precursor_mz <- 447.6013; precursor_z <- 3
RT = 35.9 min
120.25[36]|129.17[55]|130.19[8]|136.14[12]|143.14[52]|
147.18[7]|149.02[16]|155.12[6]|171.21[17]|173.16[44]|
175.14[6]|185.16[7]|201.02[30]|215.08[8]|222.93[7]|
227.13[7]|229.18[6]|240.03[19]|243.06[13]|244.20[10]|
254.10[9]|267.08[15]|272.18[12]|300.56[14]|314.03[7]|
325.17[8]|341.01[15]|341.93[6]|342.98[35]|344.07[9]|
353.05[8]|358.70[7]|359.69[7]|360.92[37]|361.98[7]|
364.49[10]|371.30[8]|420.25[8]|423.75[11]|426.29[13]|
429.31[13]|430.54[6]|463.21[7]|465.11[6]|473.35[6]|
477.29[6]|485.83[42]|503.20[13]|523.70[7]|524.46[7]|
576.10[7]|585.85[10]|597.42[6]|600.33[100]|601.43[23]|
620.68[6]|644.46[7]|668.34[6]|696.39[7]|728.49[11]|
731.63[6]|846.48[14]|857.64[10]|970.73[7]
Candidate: AVTVLEKPGLASR
Reliability: 0.99
Modified residues: none
Formula: C59H105N17O18
Monoisotopic mass: 1339.7823 Da
Mass error: -0.2 ppm
Residues whose order the peaks leave open: A1-V2, G9-S12
What each peak is: {"175.14": "y1", "503.20": "y5", "600.33": "y6", "300.56": "y6++", "728.49": "y7", "857.64": "y8", "970.73": "y9", "485.83": "y9++", "585.85": "y11++", "171.21": "b2", "272.18": "b3", "254.10": "b3-H2O", "143.14": "a2", "371.30": "b4 or b7++", "429.31": "y8++ or y4-NH3", "601.43": "y6 13C"}

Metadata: Organism of origin: Methylorubrum extorquens PA1. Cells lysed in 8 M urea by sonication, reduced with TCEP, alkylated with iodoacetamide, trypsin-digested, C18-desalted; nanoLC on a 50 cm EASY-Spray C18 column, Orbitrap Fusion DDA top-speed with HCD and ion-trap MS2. Conditions of this sample: strain: PA1; material: bacterial cells. Proteins were digested with trypsin. Mass spectrometer Orbitrap Fusion, fragmentation HCD. Fragments were measured at unit resolution, so match them within 0.5 m/z.